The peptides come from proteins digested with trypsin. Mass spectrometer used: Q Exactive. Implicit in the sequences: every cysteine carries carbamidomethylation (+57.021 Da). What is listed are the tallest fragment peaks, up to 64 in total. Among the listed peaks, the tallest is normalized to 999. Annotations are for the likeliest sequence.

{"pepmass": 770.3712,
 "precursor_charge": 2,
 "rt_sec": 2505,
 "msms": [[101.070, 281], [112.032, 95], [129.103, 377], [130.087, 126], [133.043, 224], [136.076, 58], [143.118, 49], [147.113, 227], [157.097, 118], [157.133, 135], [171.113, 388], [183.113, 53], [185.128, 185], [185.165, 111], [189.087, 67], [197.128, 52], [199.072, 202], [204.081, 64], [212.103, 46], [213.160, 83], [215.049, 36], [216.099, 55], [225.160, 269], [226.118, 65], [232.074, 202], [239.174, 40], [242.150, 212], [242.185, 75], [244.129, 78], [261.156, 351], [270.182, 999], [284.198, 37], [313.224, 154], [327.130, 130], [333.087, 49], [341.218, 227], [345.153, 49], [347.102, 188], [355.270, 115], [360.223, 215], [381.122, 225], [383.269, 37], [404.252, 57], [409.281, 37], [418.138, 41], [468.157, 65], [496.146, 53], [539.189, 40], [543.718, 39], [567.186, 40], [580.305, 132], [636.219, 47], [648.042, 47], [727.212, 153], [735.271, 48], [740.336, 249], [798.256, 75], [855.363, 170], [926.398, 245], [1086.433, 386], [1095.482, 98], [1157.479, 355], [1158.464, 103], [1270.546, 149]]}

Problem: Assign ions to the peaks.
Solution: y1-18 = 129.103 | y1-17 = 130.087 | immonium C(cam) = 133.043 | immonium Y = 136.076 | a2 = 143.118 | y1 = 147.113 | int GV = 157.097 | int LA-28 = 157.133 | b2 = 171.113 | int LA = 185.128 | int VL-28 = 185.165 | int AC-28 = 204.081 | int VL = 213.160 | int AC = 232.074 | a3 = 242.185 | y2-17 = 244.129 | y2 = 261.156 | b3 = 270.182 | int VLA = 284.198 | int DCG = 333.087 | int GVLA = 341.218 | int CAD = 347.102 | a4 = 355.270 | y3 = 360.223 | int CGY = 381.122 | b4 = 383.269 | int ACAD = 418.138 | int DCGY = 496.146 | y9^2 = 543.718 | y5 = 580.305 | y6 = 740.336 | y7 = 855.363 | y8 = 926.398 | y9 = 1086.433 | y10 = 1157.479 | y11 = 1270.546

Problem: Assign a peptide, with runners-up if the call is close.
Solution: LGVLACADCGYVNK
Confidence in the match: 99%

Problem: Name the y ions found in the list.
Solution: y1, y2, y3, y5, y6, y7, y8, y9, y10 and y11.

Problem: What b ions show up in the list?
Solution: b2, b3 and b4.

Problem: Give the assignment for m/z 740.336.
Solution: mz=740.336; ion=y6; description=the last 6 residues (CGYVNK), charge 1+

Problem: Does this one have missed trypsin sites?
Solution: It has none.